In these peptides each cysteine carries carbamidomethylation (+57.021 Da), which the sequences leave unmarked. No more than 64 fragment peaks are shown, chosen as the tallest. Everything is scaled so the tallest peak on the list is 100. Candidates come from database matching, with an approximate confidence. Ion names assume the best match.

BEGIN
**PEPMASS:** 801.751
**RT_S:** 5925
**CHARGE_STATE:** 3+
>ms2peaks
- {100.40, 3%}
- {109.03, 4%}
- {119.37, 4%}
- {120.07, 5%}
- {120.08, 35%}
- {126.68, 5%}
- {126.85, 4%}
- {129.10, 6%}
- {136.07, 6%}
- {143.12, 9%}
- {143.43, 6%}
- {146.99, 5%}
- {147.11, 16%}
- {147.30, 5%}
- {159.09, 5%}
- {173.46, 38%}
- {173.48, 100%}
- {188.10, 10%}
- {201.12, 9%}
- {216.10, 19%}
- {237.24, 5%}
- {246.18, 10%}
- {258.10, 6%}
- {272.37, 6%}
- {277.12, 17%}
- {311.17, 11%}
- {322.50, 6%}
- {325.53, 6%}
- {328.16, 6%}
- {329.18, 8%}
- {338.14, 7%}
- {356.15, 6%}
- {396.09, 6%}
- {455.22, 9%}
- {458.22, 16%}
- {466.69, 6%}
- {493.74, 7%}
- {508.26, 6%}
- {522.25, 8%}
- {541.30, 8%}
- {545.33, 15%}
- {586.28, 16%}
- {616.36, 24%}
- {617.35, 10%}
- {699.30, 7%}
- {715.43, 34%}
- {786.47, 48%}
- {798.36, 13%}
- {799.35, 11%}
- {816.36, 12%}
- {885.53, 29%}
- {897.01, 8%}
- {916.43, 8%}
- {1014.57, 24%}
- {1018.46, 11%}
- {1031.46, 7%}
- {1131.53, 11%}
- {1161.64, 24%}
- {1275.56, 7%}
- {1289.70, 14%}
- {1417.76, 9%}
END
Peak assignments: imm F = 120.08; y1-18 = 129.10; y1 = 147.11; a2 = 188.10; b2 = 216.10; y2 = 246.18; internal-FE = 277.12; b3-18 = 311.17; b3 = 329.18; b4 = 458.22; y5 = 545.33; y6 = 616.36; y7 = 715.43; y8 = 786.47; b8-18 = 798.36; b8-17 = 799.35; b8 = 816.36; y9 = 885.53; y10 = 1014.57; y11 = 1161.64; y13 = 1289.70; y15 = 1417.76
First choice: NTIEDGSVVAGAGAFEVAVADALVK (0.99)
Modified residues: none
Molecular formula: C105H171N27O37
Cleavages seen: 15 of 24
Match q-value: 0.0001
Precursor neutral mass: 2402.231 Da

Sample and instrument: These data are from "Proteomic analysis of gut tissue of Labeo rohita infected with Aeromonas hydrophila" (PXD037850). The sample analysed here came from Labeo rohita. Experimental condition: material: intestine tissue; treatment: vehicle (PBS injection); time: 48 hours post infection. Enzyme used for proteolysis: trypsin. Run on Orbitrap Fusion, fragmented with HCD.